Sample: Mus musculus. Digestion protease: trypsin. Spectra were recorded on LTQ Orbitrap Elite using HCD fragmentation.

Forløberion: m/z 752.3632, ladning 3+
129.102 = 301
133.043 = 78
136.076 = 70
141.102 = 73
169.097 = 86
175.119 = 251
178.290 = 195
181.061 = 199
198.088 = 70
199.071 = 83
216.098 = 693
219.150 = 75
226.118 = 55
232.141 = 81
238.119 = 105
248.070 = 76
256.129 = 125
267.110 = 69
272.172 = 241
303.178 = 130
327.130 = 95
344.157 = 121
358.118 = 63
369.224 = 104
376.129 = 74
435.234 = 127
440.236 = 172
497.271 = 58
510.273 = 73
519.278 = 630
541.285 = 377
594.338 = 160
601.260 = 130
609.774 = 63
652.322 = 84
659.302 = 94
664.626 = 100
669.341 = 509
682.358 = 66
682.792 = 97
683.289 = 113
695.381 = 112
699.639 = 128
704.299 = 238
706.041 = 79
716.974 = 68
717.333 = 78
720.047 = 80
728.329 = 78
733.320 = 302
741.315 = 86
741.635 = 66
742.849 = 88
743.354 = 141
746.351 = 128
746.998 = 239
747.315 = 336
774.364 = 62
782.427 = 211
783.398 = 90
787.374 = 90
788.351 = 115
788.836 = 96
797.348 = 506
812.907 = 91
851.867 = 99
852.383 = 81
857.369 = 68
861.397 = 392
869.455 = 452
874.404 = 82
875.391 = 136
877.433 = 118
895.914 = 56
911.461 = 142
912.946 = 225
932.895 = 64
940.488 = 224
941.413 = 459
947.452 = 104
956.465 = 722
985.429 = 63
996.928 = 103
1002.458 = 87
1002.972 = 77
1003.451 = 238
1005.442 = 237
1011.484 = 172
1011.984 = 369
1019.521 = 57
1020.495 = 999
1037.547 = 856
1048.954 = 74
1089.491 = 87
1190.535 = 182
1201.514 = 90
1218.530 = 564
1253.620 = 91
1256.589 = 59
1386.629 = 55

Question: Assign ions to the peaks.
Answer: 1020.495 = y19++, 1037.547 = y10, 956.465 = y18++, 216.098 = b2, 519.278 = y10++, 1218.530 = b11, 669.341 = y6, 869.455 = y8, 541.285 = y5, 1011.984 = y19-NH3++, 175.119 = y1, 912.946 = y17++, 940.488 = y9, 782.427 = y7, 1190.535 = a11, 440.236 = y4, 1011.484 = y19-H2O++, 601.260 = b11-NH3++, 303.178 = y3, 435.234 = y8++, 256.129 = internal PAS, 344.157 = b3, 877.433 = y16++, 238.119 = internal PAS-H2O, 947.452 = y18-H2O++, 327.130 = b3-NH3, 1253.620 = y12, 812.907 = y15++, 787.374 = b7, 1201.514 = b11-NH3, 1089.491 = b10, 1002.458 = b9, 169.097 = internal PA, 652.322 = y6-NH3, 199.071 = b2-NH3, 874.404 = b8, 232.141 = y2, 728.329 = b14-H2O++, 510.273 = y10-H2O++, 141.102 = internal PA-CO, 198.088 = b2-H2O, 857.369 = b8-NH3, 609.774 = b11++, 985.429 = b9-NH3, 497.271 = internal PASIQ, 1386.629 = b13

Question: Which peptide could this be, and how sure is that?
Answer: SQQSAERSQSEPASIQTHAGR
Confidence: secure

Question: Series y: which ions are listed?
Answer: y1, y2, y3, y4, y5, y6, y7, y8, y9, y10, y12, y15, y16, y17, y18 and y19.